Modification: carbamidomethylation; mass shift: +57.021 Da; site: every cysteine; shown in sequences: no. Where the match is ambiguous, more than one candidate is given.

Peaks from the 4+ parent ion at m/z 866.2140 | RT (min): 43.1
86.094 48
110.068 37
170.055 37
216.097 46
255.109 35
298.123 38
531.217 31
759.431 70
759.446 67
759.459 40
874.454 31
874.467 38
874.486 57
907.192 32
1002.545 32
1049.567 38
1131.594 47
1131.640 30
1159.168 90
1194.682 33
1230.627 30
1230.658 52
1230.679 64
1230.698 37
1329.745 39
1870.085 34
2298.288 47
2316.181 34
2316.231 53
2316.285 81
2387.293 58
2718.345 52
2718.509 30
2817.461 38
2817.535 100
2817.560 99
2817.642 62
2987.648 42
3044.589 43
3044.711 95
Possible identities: unknown

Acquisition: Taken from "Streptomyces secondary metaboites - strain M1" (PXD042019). The biological source of the sample is Streptomyces globisporus. Experimental condition: strain: M1 (rhizosphere isolate); material: mycelium (intracellular proteins); time: 3 days; extract: tryptic/Lys-C peptides of TCA-precipitated protein. The proteins had been digested by trypsin. MS instrument: TripleTOF 5600.